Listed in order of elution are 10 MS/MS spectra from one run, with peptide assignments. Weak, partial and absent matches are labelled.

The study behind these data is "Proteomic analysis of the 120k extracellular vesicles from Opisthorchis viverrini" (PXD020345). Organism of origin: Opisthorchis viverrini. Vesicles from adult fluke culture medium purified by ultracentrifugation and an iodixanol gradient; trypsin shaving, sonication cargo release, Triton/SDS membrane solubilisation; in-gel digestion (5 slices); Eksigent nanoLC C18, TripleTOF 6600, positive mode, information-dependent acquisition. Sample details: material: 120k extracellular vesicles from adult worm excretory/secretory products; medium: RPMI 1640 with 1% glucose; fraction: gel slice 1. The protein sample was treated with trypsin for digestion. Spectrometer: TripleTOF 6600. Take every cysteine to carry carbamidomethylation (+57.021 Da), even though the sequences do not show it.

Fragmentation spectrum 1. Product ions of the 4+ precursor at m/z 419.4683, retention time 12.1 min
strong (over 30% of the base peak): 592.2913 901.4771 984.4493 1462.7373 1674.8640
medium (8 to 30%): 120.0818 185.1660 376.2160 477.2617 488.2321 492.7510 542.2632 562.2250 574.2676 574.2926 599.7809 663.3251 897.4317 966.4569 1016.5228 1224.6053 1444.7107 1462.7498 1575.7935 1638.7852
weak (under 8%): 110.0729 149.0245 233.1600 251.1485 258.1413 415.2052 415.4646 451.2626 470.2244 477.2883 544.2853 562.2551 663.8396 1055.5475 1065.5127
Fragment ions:
1674.8640: prec
1462.7373: y13
901.4771: y8
185.1660: a2
1444.7107: y13-H2O
1575.7935: y14
1016.5228: y9
488.2321: y13+++
1224.6053: y11
663.3251: y12++
110.0729: imm. H
415.2052: prec-NH3++++
451.2626: b4
663.8396: b12++
Peptide call: VIHTAHDLRPGESSR
Est. probability: 0.98
Organism: Opisthorchis viverrini | Residues the ladder does not order: A5-H6, L8-E12, S13-R15

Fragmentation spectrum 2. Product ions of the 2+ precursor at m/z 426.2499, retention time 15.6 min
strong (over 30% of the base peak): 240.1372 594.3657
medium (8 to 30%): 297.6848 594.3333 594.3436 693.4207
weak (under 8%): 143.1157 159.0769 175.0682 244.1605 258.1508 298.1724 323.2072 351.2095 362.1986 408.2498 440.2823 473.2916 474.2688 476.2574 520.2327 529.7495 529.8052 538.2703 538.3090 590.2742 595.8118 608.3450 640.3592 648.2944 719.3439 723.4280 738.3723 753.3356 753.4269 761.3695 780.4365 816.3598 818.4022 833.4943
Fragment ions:
594.3657: y6
240.1372: b3-H2O
693.4207: y7
297.6848: y6++
159.0769: b2
440.2823: y4
608.3450: b7
Peptide call: ASVPGPVPK
Est. probability: 0.95
Residues the ladder does not order: A1-S2, P4-G5, P6-V7, P8-K9

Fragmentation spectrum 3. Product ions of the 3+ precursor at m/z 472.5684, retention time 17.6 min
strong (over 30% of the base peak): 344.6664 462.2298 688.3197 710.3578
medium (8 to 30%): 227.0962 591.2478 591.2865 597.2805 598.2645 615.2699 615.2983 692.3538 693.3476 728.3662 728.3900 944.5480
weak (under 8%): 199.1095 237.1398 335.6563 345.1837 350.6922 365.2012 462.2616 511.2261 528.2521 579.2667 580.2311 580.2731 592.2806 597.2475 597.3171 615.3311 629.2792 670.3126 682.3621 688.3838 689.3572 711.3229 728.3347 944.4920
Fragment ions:
344.6664: y6++
688.3197: y6
710.3578: b6-H2O
462.2298: y4
728.3662: b6
615.2983: b5
597.2805: b5-H2O
598.2645: b5-NH3
335.6563: y6-H2O++
528.2521: b4
670.3126: y6-H2O
511.2261: b4-NH3
Peptide call: QHVYSLPESAER
Est. probability: 0.90
Residues the ladder does not order: Q1-Y4, P7-E8, S9-R12

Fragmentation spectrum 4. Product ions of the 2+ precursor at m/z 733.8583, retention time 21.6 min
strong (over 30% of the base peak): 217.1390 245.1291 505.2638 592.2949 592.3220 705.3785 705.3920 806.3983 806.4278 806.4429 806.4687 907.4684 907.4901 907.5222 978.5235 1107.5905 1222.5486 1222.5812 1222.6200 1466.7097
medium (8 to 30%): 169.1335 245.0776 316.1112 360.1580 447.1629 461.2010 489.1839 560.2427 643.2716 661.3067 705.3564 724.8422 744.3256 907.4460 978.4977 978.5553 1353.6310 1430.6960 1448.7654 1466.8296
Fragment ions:
592.2949: y6
1222.5812: y12
907.4901: y9
217.1390: a2
978.5235: y10
806.4429: y8
705.3920: y7
1466.7097: prec
505.2638: y5
245.1291: b2
316.1112: internal-DEA
560.2427: b5
643.2716: b6-H2O
360.1580: b3
724.8422: prec-H2O++
744.3256: b7-H2O
245.0776: internal-DE
1353.6310: y13
Peptide call: LMDEATTLSSGVSR
Est. probability: 0.99
Residues the ladder does not order: S10-R14

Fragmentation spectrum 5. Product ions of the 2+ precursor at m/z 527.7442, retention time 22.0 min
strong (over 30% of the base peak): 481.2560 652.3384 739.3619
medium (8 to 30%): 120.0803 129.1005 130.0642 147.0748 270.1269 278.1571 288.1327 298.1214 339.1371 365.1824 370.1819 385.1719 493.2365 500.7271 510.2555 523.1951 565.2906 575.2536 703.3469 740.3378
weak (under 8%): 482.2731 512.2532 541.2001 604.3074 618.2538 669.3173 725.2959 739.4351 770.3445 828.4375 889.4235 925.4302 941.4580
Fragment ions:
739.3619: y7
652.3384: y6
565.2906: y5
365.1824: y3
298.1214: b2-H2O
370.1819: y7++
278.1571: y2
129.1005: y1-H2O
288.1327: a2
925.4302: y8
Peptide call: EWSSSLSMK
Est. probability: 0.99
Residues the ladder does not order: S5-L6, M8-K9

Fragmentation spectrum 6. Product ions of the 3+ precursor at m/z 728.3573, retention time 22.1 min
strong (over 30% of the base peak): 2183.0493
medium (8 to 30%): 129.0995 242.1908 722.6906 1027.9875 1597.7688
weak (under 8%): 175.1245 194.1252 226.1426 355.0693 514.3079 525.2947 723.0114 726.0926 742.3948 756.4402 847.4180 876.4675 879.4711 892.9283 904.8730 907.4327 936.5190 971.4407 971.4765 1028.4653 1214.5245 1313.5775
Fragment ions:
722.6906: prec-NH3+++
1027.9875: y17++
242.1908: b2
1597.7688: y13
971.4407: y16++
936.5190: y8
907.4327: y15++
879.4711: y7
Peptide call: KLQTDMEQLCGHLQTPQR
Est. probability: 0.90
Residues the ladder does not order: T4-D5, M6-C10, H12-R18

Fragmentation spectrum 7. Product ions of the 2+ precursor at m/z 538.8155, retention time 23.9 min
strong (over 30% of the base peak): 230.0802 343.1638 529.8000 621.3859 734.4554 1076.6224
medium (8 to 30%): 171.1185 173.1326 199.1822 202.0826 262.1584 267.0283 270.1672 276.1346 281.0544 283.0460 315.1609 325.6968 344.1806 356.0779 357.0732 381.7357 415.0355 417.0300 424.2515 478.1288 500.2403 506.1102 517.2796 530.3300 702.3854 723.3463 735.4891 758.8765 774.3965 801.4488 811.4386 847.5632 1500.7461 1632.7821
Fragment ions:
1076.6224: prec
621.3859: y5
734.4554: y6
230.0802: b2
529.8000: prec-H2O++
343.1638: b3
847.5632: y7
315.1609: a3
202.0826: a2
Peptide call: NDILPLHVR
Est. probability: 0.80

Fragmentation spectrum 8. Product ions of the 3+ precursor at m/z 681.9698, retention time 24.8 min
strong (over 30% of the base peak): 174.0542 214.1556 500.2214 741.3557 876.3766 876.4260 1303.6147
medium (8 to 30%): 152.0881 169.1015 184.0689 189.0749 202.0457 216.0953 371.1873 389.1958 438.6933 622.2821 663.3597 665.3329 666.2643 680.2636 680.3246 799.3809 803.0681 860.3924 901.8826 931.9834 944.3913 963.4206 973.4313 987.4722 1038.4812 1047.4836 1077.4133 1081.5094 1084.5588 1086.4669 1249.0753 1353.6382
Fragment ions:
741.3557: b6
876.3766: y7
214.1556: a2
680.2636: y5
901.8826: y15++
438.6933: y7++
963.4206: y8
1081.5094: b9
Peptide call: QLPSWEPENSPVNEM(+15.99)DR
Est. probability: 0.90
Residues the ladder does not order: Q1-L2, P3-E6, P7-N9, P11-V12, N13-R17

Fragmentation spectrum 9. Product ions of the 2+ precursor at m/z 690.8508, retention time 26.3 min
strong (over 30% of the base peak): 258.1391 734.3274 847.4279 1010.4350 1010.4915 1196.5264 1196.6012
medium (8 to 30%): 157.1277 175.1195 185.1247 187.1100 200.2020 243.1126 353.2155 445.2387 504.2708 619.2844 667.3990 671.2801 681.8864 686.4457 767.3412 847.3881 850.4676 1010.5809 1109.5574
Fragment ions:
1010.4915: y8
734.3274: y6
847.4279: y7
1196.6012: y10
353.2155: b4-H2O
504.2708: y4
187.1100: internal-SV
175.1195: y1
1109.5574: y9
Peptide call: LASVYLDDISER
Est. probability: 0.99
Organism: Opisthorchis viverrini | Residues the ladder does not order: L1-A2, I9-E11

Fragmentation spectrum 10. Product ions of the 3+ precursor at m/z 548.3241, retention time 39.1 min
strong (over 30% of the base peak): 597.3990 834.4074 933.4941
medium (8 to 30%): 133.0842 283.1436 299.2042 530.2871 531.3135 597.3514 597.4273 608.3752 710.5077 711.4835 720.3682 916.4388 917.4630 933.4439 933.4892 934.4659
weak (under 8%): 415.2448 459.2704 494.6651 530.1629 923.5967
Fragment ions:
597.3990: y5
834.4074: b7
916.4388: b8-NH3
933.4892: b8
720.3682: b6
299.2042: y5++
283.1436: a2
923.5967: y8
Peptide call: YFQAPLNVIPILVR
Est. probability: 0.90
Organism: Opisthorchis viverrini | Residues the ladder does not order: Y1-L6, P10-R14